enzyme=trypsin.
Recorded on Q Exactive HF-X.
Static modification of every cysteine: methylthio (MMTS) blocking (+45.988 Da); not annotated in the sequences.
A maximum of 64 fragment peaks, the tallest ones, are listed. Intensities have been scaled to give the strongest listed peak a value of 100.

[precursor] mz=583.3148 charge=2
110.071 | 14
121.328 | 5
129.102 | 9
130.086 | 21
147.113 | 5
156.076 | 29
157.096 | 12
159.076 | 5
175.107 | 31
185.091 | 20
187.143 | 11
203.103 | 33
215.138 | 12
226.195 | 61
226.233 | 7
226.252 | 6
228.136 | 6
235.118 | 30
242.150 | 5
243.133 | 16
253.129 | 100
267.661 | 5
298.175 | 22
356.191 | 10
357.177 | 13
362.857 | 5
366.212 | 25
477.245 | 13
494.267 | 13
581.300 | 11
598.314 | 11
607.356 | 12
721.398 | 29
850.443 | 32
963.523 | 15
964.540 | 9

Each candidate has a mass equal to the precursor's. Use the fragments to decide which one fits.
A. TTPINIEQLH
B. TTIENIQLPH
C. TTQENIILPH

B
A count of matched b and y ions gives 3 for A, 9 for B and 5 for C.

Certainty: near certain, 99%
Fragment assignments: [(156.076, "y1"), (253.129, "y2"), (366.212, "y3"), (494.267, "y4"), (607.356, "y5"), (721.398, "y6"), (850.443, "y7"), (963.523, "y8"), (203.103, "b2"), (235.118, "y2-H2O"), (477.245, "y4-NH3"), (185.091, "b2-H2O"), (298.175, "b3-H2O"), (175.107, "a2"), (187.143, "int(TI-CO)"), (215.138, "int(TI)"), (228.136, "int(NI)"), (242.150, "int(IQ)"), (243.133, "int(IE)"), (356.191, "int(NIQ)"), (357.177, "int(IEN)"), (110.071, "imm H")]